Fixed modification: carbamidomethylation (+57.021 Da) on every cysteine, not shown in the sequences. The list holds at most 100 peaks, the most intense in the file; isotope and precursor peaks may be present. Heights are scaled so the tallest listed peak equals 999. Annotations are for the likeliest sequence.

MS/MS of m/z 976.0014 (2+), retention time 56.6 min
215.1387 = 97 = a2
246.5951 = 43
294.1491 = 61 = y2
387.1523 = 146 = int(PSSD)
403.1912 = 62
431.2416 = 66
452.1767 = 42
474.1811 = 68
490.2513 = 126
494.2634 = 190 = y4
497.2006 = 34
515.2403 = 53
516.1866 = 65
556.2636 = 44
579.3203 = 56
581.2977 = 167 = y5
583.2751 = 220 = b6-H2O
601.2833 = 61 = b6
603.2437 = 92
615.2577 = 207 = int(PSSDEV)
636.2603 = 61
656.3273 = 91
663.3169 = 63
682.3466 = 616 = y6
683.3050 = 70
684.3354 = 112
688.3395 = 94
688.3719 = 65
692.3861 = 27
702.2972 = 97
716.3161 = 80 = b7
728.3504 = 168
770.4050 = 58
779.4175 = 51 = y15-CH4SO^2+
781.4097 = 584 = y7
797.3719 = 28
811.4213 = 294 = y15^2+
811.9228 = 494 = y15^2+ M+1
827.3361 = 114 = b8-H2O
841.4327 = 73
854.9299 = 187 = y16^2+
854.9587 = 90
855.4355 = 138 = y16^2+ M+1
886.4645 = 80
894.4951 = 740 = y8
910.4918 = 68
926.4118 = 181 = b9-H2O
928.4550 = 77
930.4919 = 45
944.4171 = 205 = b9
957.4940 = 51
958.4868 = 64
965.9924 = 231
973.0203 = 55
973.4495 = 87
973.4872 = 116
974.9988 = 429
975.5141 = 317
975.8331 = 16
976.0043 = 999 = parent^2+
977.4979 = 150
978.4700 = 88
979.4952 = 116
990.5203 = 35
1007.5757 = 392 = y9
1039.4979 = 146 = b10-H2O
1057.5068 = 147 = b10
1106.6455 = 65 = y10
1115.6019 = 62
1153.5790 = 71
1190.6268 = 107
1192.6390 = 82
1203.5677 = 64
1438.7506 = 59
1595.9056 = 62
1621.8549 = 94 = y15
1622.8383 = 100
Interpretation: ELSPSSDEVIIVTSSLM(ox)K
Confidence: 99%
Modified residues: oxidation on M17; Monoisotopic mass: 1949.9867 Da; Precursor mass error: +0.8 ppm; Bonds covered: 12 of 17; Protein's organism: Arabidopsis thaliana; Neutral mass: 1949.988 Da

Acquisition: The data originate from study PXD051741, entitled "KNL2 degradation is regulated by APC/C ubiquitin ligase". The sample was prepared from Arabidopsis thaliana. Sample details: extract: IgG bead affinity purification, in-gel tryptic digest. Proteolysis was carried out with trypsin. Tandem mass spectra were obtained on maXis.